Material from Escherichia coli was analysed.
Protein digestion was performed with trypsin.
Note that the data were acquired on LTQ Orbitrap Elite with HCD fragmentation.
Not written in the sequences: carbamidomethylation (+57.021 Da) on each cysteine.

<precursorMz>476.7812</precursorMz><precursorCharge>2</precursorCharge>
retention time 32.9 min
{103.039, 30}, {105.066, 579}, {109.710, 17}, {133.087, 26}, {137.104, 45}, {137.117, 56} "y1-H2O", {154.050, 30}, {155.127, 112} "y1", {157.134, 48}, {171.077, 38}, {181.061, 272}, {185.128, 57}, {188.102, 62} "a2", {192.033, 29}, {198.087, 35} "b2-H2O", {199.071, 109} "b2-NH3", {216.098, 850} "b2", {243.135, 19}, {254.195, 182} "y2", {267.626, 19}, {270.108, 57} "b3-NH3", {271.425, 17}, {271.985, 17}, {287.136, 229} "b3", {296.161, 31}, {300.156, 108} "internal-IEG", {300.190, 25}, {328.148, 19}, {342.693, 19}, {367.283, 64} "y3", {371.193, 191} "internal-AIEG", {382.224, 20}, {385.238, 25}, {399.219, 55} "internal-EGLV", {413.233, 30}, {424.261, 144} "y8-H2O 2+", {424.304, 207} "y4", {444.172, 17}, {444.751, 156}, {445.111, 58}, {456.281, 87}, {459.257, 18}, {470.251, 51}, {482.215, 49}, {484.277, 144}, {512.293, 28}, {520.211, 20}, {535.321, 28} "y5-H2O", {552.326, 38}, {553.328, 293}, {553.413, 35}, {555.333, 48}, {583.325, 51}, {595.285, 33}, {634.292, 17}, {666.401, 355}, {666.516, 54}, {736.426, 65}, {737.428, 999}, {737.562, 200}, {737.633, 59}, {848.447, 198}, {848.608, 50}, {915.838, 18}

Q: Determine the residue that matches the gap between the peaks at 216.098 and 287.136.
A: It works out to 71.038, which fits alanine (A) (residue mass 71.037).

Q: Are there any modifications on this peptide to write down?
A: Yes, a heavy SILAC label on K9.

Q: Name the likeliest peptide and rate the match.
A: SQAIEGLVK[Label:13C(6)15N(2)]
Posterior probability: 0.99

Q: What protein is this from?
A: Trigger factor (tig, P0A851), residues 288 to 296.

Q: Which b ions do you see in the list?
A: b2 and b3.

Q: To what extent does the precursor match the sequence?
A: We calculate m/z 476.7813, so the error is -0.2 ppm.